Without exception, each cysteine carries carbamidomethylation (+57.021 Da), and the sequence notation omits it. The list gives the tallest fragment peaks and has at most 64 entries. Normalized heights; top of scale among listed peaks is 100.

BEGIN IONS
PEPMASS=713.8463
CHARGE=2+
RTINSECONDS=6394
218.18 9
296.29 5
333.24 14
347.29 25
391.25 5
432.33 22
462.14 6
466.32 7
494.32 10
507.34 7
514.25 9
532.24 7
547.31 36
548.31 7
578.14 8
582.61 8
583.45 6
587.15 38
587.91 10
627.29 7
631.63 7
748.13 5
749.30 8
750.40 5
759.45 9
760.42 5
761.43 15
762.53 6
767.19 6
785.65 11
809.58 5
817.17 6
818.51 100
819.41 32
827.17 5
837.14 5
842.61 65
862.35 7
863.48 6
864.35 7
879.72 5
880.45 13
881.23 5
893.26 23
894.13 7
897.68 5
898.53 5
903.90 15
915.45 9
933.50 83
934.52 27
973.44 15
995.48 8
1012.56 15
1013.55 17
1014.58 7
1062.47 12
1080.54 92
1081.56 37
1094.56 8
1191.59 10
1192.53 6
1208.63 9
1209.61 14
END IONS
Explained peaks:
- 218.18: y2
- 333.24: y3
- 432.33: y4
- 547.31: y5
- 761.43: y7
- 818.51: y8
- 933.50: y9
- 1080.54: y10
- 1208.63: y11
- 347.29: b3
- 494.32: b4
- 880.45: b8
- 995.48: b9
- 1094.56: b10
- 1209.61: b11
- 915.45: y9-H2O
- 749.30: b7-H2O
- 466.32: a4
- 1191.59: b11-H2O or y11-NH3
- 548.31: y5 isotope
- 762.53: y7 isotope
- 819.41: y8 isotope
- 934.52: y9 isotope
- 1081.56: y10 isotope
Peptide matches:
  FAQFDGTLDVDAK - 99%
Mods: none | Monoisotopic mass: 1425.6776 Da | Error: +0.3 ppm | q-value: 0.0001 | Source protein: Polyisoprenoid-binding protein (B9G79_13575, A0A1Z3NAR4) | Organism: Bdellovibrio bacteriovorus

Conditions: Sample conditions: organism: Bdellovibrio bacteriovorus; material: cells; extract: sucrose gradient top fraction (soluble cytosolic proteins); method: LTQ Orbitrap Velos, CID, 120 min stepped gradient. Digestion protease: trypsin. Peptide fragmentation: CID. The fragment scans are low resolution (about ±0.5 m/z).